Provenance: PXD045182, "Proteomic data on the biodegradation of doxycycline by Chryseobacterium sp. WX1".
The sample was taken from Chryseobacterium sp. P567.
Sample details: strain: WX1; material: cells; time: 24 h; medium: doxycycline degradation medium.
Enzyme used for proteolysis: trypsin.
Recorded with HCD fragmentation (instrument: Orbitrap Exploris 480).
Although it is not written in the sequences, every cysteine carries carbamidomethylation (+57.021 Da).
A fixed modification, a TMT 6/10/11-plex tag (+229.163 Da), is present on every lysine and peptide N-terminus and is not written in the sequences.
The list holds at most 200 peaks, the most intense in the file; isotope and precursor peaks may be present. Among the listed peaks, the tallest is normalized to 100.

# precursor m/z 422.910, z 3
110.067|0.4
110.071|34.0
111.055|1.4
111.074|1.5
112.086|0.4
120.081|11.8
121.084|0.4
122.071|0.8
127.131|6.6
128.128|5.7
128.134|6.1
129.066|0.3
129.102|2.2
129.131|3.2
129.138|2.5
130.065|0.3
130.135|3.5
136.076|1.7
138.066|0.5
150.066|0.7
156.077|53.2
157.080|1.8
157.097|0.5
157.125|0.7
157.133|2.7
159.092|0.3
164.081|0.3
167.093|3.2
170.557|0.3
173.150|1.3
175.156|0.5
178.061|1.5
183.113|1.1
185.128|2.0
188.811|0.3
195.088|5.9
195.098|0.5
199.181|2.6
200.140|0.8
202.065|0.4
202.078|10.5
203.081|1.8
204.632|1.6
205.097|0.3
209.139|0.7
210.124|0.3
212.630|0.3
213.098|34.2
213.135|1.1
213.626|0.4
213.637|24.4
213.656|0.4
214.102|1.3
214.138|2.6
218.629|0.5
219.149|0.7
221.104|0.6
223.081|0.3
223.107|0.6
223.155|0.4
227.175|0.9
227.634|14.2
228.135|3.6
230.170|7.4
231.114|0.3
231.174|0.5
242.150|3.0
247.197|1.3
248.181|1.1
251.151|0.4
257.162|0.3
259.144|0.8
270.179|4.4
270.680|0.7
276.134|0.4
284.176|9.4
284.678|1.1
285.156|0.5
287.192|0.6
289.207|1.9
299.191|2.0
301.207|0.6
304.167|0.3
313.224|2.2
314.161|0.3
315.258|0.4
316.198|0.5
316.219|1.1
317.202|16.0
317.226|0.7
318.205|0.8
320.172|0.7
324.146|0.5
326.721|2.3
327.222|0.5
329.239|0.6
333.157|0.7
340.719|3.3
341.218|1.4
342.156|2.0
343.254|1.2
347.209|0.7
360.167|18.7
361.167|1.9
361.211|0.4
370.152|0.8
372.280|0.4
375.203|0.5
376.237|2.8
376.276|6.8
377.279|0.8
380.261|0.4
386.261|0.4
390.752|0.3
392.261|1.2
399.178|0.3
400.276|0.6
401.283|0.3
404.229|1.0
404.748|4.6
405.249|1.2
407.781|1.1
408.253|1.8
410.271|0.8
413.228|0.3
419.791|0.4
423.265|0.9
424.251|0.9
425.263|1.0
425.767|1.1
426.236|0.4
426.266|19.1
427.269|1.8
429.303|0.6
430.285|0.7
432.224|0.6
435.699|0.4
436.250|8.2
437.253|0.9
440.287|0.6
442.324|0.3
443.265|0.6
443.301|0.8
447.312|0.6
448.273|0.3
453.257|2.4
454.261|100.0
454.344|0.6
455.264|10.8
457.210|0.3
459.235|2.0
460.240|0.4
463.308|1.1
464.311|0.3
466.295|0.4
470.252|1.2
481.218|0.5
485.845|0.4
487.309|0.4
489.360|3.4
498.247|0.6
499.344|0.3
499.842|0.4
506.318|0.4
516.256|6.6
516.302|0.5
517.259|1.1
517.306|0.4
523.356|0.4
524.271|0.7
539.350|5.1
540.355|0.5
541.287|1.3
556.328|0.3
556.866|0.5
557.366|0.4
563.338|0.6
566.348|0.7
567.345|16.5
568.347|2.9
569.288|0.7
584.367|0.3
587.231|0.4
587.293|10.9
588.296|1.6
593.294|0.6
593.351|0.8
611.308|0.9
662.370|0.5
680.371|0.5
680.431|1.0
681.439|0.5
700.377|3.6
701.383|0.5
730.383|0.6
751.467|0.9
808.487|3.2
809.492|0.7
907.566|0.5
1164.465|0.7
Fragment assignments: 454.26 b2; 156.08 y1; 213.10 y2; 110.07 imm(H); 426.27 a2; 360.17 y3; 567.35 b3; 317.20 b1; 227.63 b2++; 120.08 imm(F); 587.29 y6; 455.26 b2 iso1; 284.18 b3++; 436.25 b2-H2O; 230.17 whole tag; 127.13 reporter; 516.26 y5; 128.13 reporter; 195.09 y2-H2O; 128.13 reporter; 539.35 a3; 404.75 b6++; 228.14 AGV internal; 700.38 y7; 130.14 reporter; 340.72 b4++; 808.49 b6; 129.13 reporter; 242.15 LAG internal; 568.35 b3 iso1; 376.24 b5++; 157.13 LA-CO internal; 199.18 IL-CO internal; 129.14 reporter; 129.10 GV-CO internal; 185.13 LA internal; 342.16 y3-H2O; 459.24 y4; 289.21 a1; 361.17 y3 iso1; 157.08 y1 iso1; 427.27 a2 iso1; 588.30 y6 iso1; 111.07 imm(H) iso1; 341.22 LAGV internal; 405.25 b6++ iso1; 284.68 b3++ iso1; 517.26 y5 iso1; 680.43 b4; 227.18 IL internal; 751.47 b5; 437.25 b2-H2O iso1; 318.21 b1 iso1; 809.49 b6 iso1; 157.10 GV internal; 218.63 b2-H2O++; 701.38 y7 iso1; 138.07 y1-H2O; 231.17 whole tag iso1; 681.44 b4 iso1; 540.36 a3 iso1; 375.20 AGVF internal; 460.24 y4 iso1; 121.08 imm(F) iso1; 223.16 HI-CO internal; 251.15 HI internal; 205.10 FG internal; 556.33 b9++; 129.07 AG internal; 304.17 GVF internal
Leading candidate: SHILAGVFGH
How sure: 0.99
Elemental formula: C56[13C]4H92N15[15N]O14; Intensity explained: 77%; Backbone bonds with an ion: 9 of 9; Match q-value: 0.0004; Source protein: Uncharacterized protein (EU348_09640, A0A411DM40); Residues: 2-11; Cleavage: one end was not made by the enzyme; Residues the ladder does not order: none